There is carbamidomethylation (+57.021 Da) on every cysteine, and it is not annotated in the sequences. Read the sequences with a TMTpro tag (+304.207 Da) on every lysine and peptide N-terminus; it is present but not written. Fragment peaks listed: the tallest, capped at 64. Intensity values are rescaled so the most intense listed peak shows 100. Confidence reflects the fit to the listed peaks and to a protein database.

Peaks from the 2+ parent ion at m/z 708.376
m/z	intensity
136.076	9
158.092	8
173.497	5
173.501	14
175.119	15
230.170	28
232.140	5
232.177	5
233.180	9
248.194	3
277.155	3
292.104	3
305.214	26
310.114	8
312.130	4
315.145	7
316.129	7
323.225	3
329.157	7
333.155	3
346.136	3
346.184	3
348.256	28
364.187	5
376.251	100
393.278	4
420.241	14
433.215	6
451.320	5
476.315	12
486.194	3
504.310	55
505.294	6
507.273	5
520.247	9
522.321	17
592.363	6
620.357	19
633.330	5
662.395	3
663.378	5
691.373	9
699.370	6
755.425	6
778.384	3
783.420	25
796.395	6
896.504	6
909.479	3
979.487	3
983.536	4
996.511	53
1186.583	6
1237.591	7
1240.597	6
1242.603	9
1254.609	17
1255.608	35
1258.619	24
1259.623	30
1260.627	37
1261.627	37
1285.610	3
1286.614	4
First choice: DSLYISSNGR
Reliability: firm, 99%
Runners-up: none close
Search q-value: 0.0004 | Stretches of unproven order: none
Fragment assignments: {"Y immonium": 136.076, "y1-NH3": 158.092, "y1": 175.119, "y2": 232.140, "intact tag": 305.214, "y3-NH3": 329.157, "SSNG internal": 346.136, "y3": 346.184, "SLY internal": 364.187, "b1": 420.241, "y4": 433.215, "b2": 507.273, "y5": 520.247, "a3": 592.363, "b3": 620.357, "y6": 633.330, "precursor-H2O++": 699.370, "a4": 755.425, "y7-H2O": 778.384, "b4": 783.420, "y7": 796.395, "b5": 896.504, "y8": 909.479, "y9-NH3": 979.487, "b6": 983.536, "y9": 996.511}

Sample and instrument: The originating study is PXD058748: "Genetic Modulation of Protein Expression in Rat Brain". The sample was prepared from Rattus norvegicus. Experimental condition: material: whole brain. Cleaved with trypsin. MS/MS on Orbitrap Fusion, fragmentation by HCD.